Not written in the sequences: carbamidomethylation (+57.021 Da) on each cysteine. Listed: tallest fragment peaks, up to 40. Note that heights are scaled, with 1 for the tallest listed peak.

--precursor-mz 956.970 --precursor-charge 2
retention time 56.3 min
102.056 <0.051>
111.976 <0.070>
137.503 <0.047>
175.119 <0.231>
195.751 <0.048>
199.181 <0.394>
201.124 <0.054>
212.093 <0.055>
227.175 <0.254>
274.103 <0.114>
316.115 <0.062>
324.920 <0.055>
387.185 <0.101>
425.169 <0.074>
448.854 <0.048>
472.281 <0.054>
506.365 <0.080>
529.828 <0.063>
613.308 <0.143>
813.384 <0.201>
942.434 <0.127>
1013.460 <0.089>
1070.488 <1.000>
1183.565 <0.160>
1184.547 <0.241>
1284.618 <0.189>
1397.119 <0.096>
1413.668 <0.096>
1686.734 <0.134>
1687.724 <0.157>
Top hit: ILSGEETLGAEAEGYFAR (confidence 0.99)
Modifications: none; Formula: C84H129N21O30; Cleavages seen: 10 of 17; Source protein: Betaine reductase complex component B subunitgamma (TPE_0062, S5ZRD6); Location: 154-171
Ion assignments: 1070.488 = y(10) | 199.181 = a(2) | 227.175 = b(2) | 175.119 = y(1) | 813.384 = y(7) | 1284.618 = y(12) | 1183.565 = y(11) | 1687.724 = y(16) iso1 | 613.308 = y(5) | 1686.734 = y(16) | 942.434 = y(8) | 274.103 = internal SGE | 387.185 = internal LSGE | 1413.668 = y(13) | 1013.460 = y(9) | 316.115 = internal GEE | 201.124 = internal LS | 102.056 = imm. E

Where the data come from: The sample: organism: Treponema pedis; material: cell pellet. Proteolysis: trypsin. Recorded on Q Exactive.